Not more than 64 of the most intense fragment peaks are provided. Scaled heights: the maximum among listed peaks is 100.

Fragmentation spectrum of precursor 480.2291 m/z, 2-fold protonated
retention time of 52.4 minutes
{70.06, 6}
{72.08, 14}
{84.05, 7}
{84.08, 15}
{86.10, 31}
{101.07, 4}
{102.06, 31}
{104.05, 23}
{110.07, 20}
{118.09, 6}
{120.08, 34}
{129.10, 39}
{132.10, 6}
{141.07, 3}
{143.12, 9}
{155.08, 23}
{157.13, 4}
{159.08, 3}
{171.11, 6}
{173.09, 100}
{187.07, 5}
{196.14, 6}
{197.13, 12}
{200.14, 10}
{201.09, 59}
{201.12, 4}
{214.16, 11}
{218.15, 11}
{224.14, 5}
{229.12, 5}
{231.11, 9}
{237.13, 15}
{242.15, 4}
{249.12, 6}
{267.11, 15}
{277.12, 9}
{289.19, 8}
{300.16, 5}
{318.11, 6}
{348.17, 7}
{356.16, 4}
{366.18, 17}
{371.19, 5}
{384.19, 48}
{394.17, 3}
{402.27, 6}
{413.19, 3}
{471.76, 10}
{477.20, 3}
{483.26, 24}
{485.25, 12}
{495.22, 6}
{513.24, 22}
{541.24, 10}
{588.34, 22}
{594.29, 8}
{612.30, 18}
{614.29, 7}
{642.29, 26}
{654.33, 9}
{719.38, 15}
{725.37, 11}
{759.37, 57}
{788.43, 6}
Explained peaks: y1+ +V at 118.09, y3+ +HE at 384.19, y4+ +V at 483.26, y5+ +E at 612.30, y6+ +F at 759.37, b2+ +AE at 201.09, b4+ +FE at 477.20, y2-H2O+ at 229.12, y3-H2O+ at 366.18, y5-H2O+ at 594.29, b6-H2O++ at 348.17, a2+ at 173.09, VH internal at 237.13, EF-CO internal at 249.12, HE internal at 267.11, EF internal at 277.12, EVHE internal at 495.22, FEVH internal at 513.24, Imm-V at 72.08, Imm-E-H2O at 84.05, Imm-E at 102.06, Imm-H at 110.07, Imm-F at 120.08
Ranked matches: {"AEFEVHEV": "very high"}
Mass error: +4.2 ppm
Intensity explained: 56%
Cleavages seen: 5 of 7
From protein: Proliferation-associated protein 2G4 (PA2G4, Q9UQ80)
Protein positions: 216-223
Protein's organism: Homo sapiens
Neutral mass: 958.444 Da

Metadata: Taxonomy: Homo sapiens. Sample conditions: extract: MHC class I immunoprecipitated peptides. Data were acquired on peptides that had not been treated with a protease. The instrument used was orbitrap.